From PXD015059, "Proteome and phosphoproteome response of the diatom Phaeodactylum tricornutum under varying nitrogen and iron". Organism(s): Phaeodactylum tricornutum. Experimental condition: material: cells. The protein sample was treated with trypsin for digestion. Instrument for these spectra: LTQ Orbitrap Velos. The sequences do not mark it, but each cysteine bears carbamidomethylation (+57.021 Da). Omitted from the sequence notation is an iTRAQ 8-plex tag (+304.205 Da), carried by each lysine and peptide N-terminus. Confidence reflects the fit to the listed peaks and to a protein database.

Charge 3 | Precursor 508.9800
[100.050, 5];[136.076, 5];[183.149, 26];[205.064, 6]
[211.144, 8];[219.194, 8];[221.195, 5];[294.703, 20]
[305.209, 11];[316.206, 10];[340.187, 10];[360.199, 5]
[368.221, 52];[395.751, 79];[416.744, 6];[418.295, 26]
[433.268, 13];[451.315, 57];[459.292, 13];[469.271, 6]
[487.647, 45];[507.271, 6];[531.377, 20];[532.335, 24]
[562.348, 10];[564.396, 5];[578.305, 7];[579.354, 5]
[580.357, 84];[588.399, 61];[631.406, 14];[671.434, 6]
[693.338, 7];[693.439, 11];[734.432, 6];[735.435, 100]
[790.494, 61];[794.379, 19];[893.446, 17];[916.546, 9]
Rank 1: LIGM(ox)PLEK (99%)
Modifications: oxidation on M4
Precursor mass error: -1.6 ppm
Precursor neutral mass: 1523.918 Da
Stretches of unproven order: none
Peak identities:
* 451.315 = y1 +K
* 580.357 = y2 +E
* 693.439 = y3 +L
* 790.494 = y4 +P
* 395.751 = y4²⁺
* 469.271 = y5²⁺ +M(ox)
* 418.295 = b1 +L
* 531.377 = b2 +I
* 588.399 = b3 +G
* 735.435 = b4 +M(ox)
* 562.348 = y2-H2O
* 671.434 = b4-CH4SO
* 487.647 = parent-CH4SO³⁺
* 183.149 = PL-CO internal
* 205.064 = GM(ox) internal
* 211.144 = PL internal
* 340.187 = PLE internal
* 305.209 = intact tag